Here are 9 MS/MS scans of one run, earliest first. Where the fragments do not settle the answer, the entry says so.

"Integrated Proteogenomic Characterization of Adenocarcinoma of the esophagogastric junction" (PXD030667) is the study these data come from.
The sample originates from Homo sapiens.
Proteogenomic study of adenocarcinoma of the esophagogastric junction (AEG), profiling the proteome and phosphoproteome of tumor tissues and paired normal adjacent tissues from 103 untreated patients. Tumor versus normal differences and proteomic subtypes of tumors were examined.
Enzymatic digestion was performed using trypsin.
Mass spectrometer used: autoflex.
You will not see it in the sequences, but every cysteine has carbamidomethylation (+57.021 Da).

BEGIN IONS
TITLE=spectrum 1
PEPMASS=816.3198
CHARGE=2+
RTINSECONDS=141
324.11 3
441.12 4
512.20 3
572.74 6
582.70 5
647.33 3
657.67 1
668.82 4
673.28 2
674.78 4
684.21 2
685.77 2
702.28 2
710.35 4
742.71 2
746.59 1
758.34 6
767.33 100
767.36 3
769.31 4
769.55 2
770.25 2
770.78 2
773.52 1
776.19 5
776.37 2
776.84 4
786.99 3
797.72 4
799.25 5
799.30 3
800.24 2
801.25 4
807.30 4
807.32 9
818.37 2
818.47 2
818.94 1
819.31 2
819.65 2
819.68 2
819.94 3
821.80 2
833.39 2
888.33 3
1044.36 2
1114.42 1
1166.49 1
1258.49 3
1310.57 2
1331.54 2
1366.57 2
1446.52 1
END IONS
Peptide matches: {"GKS(ph)DSEDGEKENEK": 0.55, "GKSDS(ph)EDGEKENEK": 0.35}
Peak annotations for the leading candidate: y_5 647.33 | y_6 776.37 | y_7 833.39 | y_12 1446.52 | b_6 684.21 | b_7 799.25 | y_12-H3PO4^2 674.78 | b_11-H3PO4^2 572.74 | p-H3PO4^2 767.33 | p-H2O^2 807.32

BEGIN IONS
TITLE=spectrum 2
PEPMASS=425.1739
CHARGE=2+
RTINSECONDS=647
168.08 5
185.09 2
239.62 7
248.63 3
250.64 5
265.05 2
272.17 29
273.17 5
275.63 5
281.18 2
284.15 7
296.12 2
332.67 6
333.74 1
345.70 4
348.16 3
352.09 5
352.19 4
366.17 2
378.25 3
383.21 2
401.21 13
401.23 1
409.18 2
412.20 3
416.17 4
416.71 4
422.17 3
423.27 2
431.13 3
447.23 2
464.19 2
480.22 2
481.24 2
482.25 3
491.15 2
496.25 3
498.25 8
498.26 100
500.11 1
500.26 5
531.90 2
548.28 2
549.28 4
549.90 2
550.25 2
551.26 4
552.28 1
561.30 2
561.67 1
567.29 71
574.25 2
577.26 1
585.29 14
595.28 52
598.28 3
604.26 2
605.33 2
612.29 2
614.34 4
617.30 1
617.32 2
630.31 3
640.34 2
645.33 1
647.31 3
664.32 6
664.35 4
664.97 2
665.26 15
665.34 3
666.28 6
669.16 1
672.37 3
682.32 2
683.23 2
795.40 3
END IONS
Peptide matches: {"SPS(ph)PEPR": 0.95}
Formula: C32H53N10O15P | Order not fixed by the main ion series: S1-P2, P6-R7
Peak annotations: y_2 272.17 | y_3 401.21 | y_4 498.26 | y_5 665.26 | b_2 185.09 | b_3 352.09 | y_3-H2O 383.21 | y_4-NH3 481.24 | y_5-H3PO4 567.29 | y_5-H3PO4^2 284.15 | y_6-H3PO4 664.35 | y_6-H3PO4^2 332.67 | b_4-H2O 431.13 | b_6-H3PO4 577.26 | p-H2O^2 416.17 | internal PS(ph)PE 491.15

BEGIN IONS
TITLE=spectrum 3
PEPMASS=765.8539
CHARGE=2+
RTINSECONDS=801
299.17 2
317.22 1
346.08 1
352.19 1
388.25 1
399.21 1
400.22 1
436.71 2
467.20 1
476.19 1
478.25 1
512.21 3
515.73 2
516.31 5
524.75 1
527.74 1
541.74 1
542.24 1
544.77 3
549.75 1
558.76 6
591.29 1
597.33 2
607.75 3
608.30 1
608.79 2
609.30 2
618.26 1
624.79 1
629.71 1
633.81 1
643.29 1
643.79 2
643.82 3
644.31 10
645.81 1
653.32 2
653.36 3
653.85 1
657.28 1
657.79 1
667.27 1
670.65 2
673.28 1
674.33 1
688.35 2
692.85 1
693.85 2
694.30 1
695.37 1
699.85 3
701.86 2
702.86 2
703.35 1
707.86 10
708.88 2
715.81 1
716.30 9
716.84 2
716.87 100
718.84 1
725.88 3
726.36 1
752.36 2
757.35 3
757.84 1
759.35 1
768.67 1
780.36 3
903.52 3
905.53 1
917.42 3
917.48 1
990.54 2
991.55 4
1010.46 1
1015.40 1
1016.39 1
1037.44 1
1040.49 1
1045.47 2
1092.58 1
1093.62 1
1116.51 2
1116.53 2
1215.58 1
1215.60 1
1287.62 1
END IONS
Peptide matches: {"GS(ph)NTTSHLHQAVAK": 0.75, "GSNT(ph)TSHLHQAVAK": 0.15, "GSNTT(ph)SHLHQAVAK": 0.05}
Peak annotations for the leading candidate: y_3 317.22 | y_4 388.25 | y_5 516.31 | y_6 653.36 | y_8 903.52 | y_9 990.54 | y_12^2 653.85 | b_9 1015.40 | b_11^2 607.75 | b_12^2 657.28 | y_13-H3PO4^2 688.35 | b_7-H3PO4 667.27 | b_8-H3PO4 780.36 | b_9-H3PO4 917.42 | b_10-H3PO4 1045.47 | b_11-H3PO4 1116.53 | b_11-H3PO4^2 558.76 | b_12-H3PO4 1215.58 | b_12-H3PO4^2 608.30 | b_13-H3PO4^2 643.82 | p-H3PO4^2 716.87 | p-NH3^2 757.35 | internal QAV 299.17

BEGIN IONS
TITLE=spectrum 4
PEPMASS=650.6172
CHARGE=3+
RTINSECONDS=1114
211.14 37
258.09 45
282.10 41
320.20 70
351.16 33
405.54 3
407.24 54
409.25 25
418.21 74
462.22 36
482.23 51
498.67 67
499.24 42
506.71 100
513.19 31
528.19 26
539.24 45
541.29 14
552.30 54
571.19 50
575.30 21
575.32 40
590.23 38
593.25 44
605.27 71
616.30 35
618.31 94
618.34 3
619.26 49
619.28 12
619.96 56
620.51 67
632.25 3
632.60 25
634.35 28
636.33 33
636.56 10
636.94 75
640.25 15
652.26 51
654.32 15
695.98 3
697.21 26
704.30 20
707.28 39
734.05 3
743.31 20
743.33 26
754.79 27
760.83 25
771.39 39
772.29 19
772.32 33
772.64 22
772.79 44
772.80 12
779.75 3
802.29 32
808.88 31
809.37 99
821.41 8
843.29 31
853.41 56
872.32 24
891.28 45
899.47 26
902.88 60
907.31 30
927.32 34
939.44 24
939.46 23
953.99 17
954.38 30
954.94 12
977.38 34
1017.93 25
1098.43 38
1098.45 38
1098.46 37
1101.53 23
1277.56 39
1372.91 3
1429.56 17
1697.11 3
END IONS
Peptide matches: {"RLHPCTSSGPDS(ph)PYPAK": 0.85}
Formula: C80H125N24O29PS | Order not fixed by the main ion series: R1-H3, P4-T6, P10-S12, P13-K17
Peak annotations: y_5 575.32 | y_8 954.38 | y_10 1098.45 | y_11^2 593.25 | y_14^2 772.32 | b_3 407.24 | b_8 939.44 | b_12-H3PO4 1277.56

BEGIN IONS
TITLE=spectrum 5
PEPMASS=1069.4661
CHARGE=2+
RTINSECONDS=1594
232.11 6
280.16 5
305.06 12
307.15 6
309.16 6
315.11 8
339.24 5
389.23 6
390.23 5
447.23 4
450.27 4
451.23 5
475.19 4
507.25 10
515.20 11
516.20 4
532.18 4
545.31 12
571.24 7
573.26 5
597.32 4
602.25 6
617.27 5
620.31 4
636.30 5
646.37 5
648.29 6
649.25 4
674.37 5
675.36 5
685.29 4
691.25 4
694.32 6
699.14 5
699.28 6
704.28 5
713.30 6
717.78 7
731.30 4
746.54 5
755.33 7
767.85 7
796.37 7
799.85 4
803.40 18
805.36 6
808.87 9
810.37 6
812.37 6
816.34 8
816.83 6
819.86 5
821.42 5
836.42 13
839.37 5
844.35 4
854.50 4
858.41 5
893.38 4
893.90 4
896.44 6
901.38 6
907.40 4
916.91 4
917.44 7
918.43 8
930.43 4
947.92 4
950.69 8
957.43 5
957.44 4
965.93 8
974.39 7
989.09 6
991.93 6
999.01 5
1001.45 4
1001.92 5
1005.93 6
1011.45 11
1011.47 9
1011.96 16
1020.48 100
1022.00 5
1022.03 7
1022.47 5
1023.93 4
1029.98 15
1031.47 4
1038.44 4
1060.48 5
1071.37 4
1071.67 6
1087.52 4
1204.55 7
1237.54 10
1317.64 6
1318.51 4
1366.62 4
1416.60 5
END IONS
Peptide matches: {"HS(ph)PIKEEPCGSLSETVCK": 0.99}
Formula: C85H141N24O34PS2 | Order not fixed by the main ion series: H1-S2, P3-I4, K5-E6, P8-S11, L12-S13, T15-K18
Peak annotations: y_5 636.30 | y_7 836.42 | y_11 1237.54 | y_12 1366.62 | y_14^2 812.37 | y_16^2 917.44 | b_2 305.06 | b_4 515.20 | b_7 901.38 | b_14^2 816.34 | y_17-H2O^2 991.93 | b_5-H3PO4 545.31 | b_6-H3PO4 674.37 | b_6-NH3 755.33 | b_7-H3PO4 803.40 | b_11-H3PO4 1204.55 | b_12-H3PO4 1317.64 | b_16-H2O^2 907.40 | p-H3PO4^2 1020.48 | p-H2O^2 1060.48 | internal PCG 315.11 | internal PIK 339.24 | internal PIKEE 597.32 | internal PCGSLS 602.25

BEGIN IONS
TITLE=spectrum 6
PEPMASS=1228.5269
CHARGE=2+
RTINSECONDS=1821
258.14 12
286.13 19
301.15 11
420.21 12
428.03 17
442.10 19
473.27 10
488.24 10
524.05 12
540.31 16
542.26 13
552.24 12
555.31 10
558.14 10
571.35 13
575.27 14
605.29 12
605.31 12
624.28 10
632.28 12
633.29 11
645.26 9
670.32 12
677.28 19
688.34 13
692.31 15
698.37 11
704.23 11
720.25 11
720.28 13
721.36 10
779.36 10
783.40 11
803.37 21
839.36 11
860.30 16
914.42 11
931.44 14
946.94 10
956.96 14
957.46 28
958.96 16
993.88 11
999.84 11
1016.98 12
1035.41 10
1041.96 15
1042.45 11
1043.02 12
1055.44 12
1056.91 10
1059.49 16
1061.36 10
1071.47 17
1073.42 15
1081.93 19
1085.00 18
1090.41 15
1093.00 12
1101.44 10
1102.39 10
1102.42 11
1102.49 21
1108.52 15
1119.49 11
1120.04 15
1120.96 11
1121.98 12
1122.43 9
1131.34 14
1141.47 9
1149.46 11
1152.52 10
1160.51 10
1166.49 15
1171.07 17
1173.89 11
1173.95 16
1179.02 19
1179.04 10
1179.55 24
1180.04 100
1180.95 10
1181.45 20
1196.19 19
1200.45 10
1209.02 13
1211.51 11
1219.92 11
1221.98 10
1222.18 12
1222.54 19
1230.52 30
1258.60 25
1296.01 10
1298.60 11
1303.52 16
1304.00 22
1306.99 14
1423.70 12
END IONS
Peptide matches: {"LKETCVSGEDPT(ph)QGADLSPDEK": 0.60, "LKET(ph)CVSGEDPTQGADLSPDEK": 0.20, "LKETCVS(ph)GEDPTQGADLSPDEK": 0.10}
Peak annotations for the leading candidate: y_4 488.24 | y_5 575.27 | y_6 688.34 | y_7 803.37 | y_9 931.44 | y_10 1059.49 | b_10 1119.49 | y_2-H2O 258.14 | y_6-H2O 670.32 | y_9-NH3 914.42 | y_10-NH3 1042.45 | b_10-NH3 1102.49 | b_20-H3PO4^2 1041.96 | b_20-H2O^2 1081.93 | p-H3PO4^2 1179.55

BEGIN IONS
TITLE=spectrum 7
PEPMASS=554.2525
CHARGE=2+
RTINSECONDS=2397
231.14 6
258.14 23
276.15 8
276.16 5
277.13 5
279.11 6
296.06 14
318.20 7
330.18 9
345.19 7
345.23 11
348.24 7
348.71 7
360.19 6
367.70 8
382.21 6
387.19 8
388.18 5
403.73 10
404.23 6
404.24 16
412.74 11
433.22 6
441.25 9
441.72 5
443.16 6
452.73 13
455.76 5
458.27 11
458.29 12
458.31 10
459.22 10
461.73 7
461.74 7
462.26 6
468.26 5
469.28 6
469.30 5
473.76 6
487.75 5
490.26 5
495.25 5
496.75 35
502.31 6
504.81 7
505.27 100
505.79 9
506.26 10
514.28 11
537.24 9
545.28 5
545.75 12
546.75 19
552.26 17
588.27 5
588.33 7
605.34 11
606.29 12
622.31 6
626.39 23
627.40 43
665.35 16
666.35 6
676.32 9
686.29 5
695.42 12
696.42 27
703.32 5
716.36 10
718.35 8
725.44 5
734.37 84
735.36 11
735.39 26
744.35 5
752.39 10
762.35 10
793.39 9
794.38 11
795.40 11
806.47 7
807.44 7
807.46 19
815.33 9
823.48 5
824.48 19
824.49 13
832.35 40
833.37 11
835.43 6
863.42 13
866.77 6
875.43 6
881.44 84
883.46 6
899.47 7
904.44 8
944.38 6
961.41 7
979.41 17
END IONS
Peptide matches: {"KFS(ph)IFEEK": 0.99}
Formula: C49H75N10O17P | Order not fixed by the main ion series: F2-S3
Peak annotations: y_2 276.15 | y_4 552.26 | y_5 665.35 | y_7 979.41 | b_3 443.16 | b_5 703.32 | b_6 832.35 | b_7 961.41 | y_2-H2O 258.14 | y_3-H2O 387.19 | y_7-H3PO4 881.44 | b_3-H3PO4 345.19 | b_4-H3PO4 458.27 | b_5-H3PO4 605.34 | b_5-NH3 686.29 | b_6-H3PO4 734.37 | b_6-NH3 815.33 | b_6-H3PO4^2 367.70 | b_7-H3PO4 863.42 | b_7-NH3 944.38 | p-H3PO4^2 505.27 | p-NH3^2 545.75

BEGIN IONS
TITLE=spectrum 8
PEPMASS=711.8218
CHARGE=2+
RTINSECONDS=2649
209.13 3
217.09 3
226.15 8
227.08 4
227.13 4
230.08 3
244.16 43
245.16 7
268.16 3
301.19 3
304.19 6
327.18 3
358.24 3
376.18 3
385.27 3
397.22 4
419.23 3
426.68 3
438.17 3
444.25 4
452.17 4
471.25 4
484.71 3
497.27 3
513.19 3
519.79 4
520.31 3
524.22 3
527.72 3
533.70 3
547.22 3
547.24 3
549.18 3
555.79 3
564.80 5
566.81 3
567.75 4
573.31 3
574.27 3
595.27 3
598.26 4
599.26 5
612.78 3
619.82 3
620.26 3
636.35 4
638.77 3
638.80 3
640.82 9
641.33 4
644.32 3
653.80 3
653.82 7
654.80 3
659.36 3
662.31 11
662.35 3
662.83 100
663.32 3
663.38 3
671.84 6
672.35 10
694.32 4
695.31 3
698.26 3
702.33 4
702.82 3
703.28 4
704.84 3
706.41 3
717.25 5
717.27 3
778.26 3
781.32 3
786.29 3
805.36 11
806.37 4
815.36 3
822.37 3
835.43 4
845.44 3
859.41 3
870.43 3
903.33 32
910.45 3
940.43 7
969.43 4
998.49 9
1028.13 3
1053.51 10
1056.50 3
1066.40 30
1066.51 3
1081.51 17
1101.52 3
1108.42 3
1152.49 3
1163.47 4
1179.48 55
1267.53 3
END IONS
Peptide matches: {"RTS(ph)YEWYIPK": 0.75, "RT(ph)SYEWYIPK": 0.20}
Peak annotations for the leading candidate: y_2 244.16 | y_4 520.31 | y_6 835.43 | y_7 998.49 | b_5 717.25 | b_6 903.33 | b_6^2 452.17 | b_7 1066.40 | b_7^2 533.70 | b_8 1179.48 | b_9^2 638.77 | b_3-H3PO4 327.18 | b_6-H3PO4 805.36 | b_7-H3PO4^2 484.71 | b_8-H3PO4 1081.51 | p-H3PO4^2 662.83 | p-H2O^2 702.82

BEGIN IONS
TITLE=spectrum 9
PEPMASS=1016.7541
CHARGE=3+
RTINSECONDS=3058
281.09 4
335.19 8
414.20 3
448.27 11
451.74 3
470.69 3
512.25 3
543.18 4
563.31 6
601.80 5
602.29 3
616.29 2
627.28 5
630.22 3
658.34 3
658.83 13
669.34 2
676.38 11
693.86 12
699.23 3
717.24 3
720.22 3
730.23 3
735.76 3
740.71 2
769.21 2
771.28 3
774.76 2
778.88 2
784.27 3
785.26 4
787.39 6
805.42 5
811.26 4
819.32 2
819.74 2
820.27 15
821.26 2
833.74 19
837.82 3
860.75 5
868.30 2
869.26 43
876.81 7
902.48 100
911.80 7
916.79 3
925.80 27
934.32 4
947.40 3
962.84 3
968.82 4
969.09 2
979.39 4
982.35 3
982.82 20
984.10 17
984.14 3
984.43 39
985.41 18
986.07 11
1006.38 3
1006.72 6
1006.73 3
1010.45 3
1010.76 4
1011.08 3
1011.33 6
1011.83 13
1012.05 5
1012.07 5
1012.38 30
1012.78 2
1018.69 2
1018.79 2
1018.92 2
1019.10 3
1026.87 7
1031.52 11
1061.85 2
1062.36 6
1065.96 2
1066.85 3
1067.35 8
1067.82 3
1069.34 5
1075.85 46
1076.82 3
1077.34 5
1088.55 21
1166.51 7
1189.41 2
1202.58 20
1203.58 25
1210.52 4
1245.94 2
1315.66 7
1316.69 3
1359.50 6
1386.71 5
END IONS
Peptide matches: {"LS(ph)FDSSPTSSTDGHSSYGLDSGFCTISR": 0.50}
Peak annotations: y_22^2 1166.51 | b_2 281.09 | b_4 543.18 | b_5 630.22 | b_6 717.24 | b_6-H2O 699.23 | p-H3PO4^3 984.10 | p-H2O^3 1010.76 | p-NH3^3 1011.08 | p-H3PO4^3 isotope 984.43